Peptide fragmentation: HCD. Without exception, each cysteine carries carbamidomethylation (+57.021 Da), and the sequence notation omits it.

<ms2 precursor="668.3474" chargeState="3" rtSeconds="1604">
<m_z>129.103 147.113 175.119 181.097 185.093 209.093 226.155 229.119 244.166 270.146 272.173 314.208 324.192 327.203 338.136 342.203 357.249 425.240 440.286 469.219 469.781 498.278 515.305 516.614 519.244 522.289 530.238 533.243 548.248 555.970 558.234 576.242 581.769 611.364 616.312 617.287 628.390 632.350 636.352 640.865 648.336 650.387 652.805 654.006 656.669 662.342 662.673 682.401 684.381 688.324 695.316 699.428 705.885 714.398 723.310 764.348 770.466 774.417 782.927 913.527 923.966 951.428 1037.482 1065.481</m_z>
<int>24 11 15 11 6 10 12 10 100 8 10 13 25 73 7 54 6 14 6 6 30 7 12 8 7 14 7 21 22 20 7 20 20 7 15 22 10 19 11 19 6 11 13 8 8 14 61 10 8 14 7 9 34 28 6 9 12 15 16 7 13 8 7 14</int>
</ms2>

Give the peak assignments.
y1 175.119, y2 272.173, y4 515.305, y5 628.390, y6 699.428, y7 770.466, y9++ 469.781, y12++ 640.865, y13++ 714.398, y14++ 782.927, y15+++ 555.970, b2 209.093, b3 338.136, b5 576.242, b6 723.310, b9 1065.481, b9++ 533.243, b10++ 581.769, b11++ 617.287, b12++ 652.805, b13++ 688.324, y4-NH3 498.278, y5-NH3 611.364, y6-NH3 682.401, y12-NH3++ 632.350, y13-NH3++ 705.885, y14-NH3++ 774.417, b5-H2O 558.234, a2 181.097, a5 548.248, a6 695.316, a9 1037.482, p-H2O+++ 662.342, p-NH3+++ 662.673, internal AAAI 327.203

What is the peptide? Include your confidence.
[Gln->pyro-Glu]-QPETHFGREPAAAISRPR
Confidence: 0.99